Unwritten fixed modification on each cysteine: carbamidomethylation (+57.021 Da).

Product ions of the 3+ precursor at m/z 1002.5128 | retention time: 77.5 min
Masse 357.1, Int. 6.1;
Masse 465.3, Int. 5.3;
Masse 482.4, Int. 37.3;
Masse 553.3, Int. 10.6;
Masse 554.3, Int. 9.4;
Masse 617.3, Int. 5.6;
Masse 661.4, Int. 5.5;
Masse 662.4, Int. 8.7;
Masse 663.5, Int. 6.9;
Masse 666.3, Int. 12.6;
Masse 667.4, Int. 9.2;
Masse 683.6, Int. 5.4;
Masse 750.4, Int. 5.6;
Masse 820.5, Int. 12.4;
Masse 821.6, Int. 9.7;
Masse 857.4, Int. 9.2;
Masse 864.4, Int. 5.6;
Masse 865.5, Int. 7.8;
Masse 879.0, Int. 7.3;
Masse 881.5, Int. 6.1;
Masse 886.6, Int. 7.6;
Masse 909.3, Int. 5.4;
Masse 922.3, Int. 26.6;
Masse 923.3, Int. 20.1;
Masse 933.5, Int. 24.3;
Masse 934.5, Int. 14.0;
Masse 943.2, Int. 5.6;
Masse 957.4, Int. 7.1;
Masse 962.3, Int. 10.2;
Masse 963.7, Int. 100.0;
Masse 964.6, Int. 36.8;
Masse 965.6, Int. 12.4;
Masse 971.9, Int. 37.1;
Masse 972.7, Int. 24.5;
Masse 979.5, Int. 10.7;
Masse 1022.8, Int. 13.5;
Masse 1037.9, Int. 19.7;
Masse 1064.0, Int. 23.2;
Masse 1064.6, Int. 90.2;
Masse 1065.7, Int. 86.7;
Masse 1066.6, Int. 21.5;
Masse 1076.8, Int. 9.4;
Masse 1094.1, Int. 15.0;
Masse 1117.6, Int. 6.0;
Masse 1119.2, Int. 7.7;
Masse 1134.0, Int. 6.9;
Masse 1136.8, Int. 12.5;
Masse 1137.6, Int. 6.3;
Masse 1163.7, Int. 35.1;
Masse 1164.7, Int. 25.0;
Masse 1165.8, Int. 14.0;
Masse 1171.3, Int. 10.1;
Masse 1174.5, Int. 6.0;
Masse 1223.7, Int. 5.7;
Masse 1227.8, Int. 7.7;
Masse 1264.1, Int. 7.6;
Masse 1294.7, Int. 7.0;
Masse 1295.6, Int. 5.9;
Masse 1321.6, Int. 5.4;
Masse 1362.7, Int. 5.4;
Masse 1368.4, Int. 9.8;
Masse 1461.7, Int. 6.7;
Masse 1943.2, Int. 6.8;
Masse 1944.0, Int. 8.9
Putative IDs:
1. SLAPLGPLALMAGSGCTNMVTPTVLDAGYK (very likely, 90%)
Chemical formula: C131H217N33O41S3
Precursor error: +3.1 ppm
Explained intensity: 48%
Bond coverage: 8 of 29
Order taken from the database: S1-L5, G6-A9, M11-N18, V20-T21, P22-V24, D26-K30
What each peak is:
- 465.3: b5-NH3
- 482.4: b5
- 553.3: y5
- 666.3: y6
- 820.5: b9
- 922.3: b19++
- 933.5: b10
- 934.5: b10 isotope
- 963.7: y9
- 964.6: y9 isotope
- 971.9: y19++ or b20++
- 1064.6: b11 or y10
- 1117.6: b12-H2O
- 1163.7: y11
- 1164.7: y11 isotope
- 1294.7: y12
- 1295.6: y12 isotope

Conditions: Sample: Cutibacterium granulosum DSM 20700. Cleavage enzyme: trypsin. Spectra were acquired by CID fragmentation; the instrument was Orbitrap Fusion Lumos. Low-resolution MS/MS; allow 0.5 m/z on fragment masses.